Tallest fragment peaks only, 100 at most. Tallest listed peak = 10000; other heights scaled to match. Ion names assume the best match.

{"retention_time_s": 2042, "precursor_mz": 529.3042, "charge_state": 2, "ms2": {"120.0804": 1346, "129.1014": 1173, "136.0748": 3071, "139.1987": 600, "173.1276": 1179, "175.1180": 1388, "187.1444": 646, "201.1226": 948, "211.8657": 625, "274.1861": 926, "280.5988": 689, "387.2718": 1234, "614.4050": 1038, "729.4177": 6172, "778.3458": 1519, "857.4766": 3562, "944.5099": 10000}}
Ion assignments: y1 at 175.1180; y2 at 274.1861; y3 at 387.2718; y5 at 614.4050; y6 at 729.4177; y7 at 857.4766; y8 at 944.5099; b2 at 201.1226; a2 at 173.1276
Best candidate: ISQDNIIVR [99%]
Mods: none | Molecular formula: C45H80N14O15 | Calculated mass: 1056.5928 Da | Bonds covered: 7 of 8 | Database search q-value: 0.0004 | Measured neutral mass: 1056.594 Da

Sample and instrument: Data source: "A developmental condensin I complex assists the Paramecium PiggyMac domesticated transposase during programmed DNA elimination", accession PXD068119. Organism(s): Paramecium tetraurelia. Enzyme: trypsin. Spectra from timsTOF Pro 2.